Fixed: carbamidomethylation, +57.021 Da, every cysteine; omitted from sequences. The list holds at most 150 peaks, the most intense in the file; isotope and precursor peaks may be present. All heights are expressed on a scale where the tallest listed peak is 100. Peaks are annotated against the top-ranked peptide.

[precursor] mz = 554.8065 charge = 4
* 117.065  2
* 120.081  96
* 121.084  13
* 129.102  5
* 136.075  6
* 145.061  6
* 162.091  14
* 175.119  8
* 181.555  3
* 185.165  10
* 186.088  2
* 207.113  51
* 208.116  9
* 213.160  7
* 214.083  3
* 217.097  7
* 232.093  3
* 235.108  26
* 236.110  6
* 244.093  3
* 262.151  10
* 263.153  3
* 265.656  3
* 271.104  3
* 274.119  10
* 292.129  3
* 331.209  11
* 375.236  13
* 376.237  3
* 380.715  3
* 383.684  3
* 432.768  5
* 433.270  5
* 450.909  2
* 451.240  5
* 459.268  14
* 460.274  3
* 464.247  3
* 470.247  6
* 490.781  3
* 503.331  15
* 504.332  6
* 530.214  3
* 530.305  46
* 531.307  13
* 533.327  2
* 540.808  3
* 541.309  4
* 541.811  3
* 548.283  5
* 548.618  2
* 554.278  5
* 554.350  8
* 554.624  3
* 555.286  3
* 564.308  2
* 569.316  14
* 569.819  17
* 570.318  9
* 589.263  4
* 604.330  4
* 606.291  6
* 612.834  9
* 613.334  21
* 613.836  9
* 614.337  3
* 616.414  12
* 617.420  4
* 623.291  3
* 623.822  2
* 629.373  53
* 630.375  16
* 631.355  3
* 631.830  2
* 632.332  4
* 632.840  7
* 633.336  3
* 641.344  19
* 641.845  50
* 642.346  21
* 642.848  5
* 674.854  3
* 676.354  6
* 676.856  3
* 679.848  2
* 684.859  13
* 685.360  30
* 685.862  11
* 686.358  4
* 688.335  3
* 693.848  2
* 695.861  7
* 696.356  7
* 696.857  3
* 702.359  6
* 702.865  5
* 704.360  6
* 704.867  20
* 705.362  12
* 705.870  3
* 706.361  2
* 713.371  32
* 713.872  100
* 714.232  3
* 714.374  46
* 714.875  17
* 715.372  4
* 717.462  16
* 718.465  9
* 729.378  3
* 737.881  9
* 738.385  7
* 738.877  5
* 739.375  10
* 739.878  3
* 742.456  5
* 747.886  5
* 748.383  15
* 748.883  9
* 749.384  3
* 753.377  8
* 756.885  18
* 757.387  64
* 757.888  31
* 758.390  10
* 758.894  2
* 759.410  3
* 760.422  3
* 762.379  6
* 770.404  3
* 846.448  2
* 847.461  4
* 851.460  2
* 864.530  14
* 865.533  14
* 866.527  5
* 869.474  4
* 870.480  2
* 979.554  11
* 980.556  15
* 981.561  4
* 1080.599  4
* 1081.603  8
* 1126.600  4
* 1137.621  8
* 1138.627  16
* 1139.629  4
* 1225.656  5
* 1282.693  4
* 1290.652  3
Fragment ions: 175.119 = y1, 331.209 = y3, 459.268 = y4, 530.305 = y5, 265.656 = y5++, 629.373 = y6, 742.456 = y7, 213.160 = b2, 770.404 = b7, 869.474 = b8, 1126.600 = b10, 702.359 = b12++, 737.881 = b13++, 753.377 = b7-NH3, 851.460 = b8-H2O, 979.554 = b9-H2O, 693.848 = b12-NH3++, 185.165 = a2, 136.075 = imm. Y, 460.274 = y4 M+1, 531.307 = y5 M+1, 630.375 = y6 M+1, 702.865 = b12++ M+1, 738.385 = b13++ M+1, 870.480 = b8 M+1
Sequence: VLQTEQAVKEYNALVAQGVR
Posterior probability: 99%
PTMs: none
Molecular formula: C97H162N28O31
Calculated monoisotopic mass: 2215.1961 Da
Precursor error: +0.4 ppm
Share of listed intensity explained: 17%
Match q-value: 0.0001
Species: Homo sapiens
Observed mass: 2215.197 Da
Residues whose order the peaks leave open: V1-L2, Q3-A7, K9-E10, Y11-N12, G18-V19

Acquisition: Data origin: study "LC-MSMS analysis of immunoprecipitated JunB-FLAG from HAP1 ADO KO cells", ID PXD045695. Source organism: Homo sapiens. The study asks whether N-terminal cysteine proteins are acetylated by NatA or oxidised by the oxygen-sensing enzyme ADO. Here, FLAG-tagged JunB was immunoprecipitated from ADO knockout HAP1 cells treated with control siRNA or siRNA against NAA10 or NAA20, with two biological replicates each. The JunB N-terminal acetylation status was then determined by LC-MS/MS. Sample conditions: strain: HAP1; material: cells; genotype: ADO knockout, transfected with JUNB-FLAG plasmid; health: chronic myelogenous leukemia derived cell line; treatment: non-targeting control siRNA; dose: 25 nM siRNA; medium: IMDM; extract: JUNB-FLAG immunoprecipitation (Flag-Trap), Arg-C digest. Instrument = Orbitrap Eclipse; fragmentation = HCD.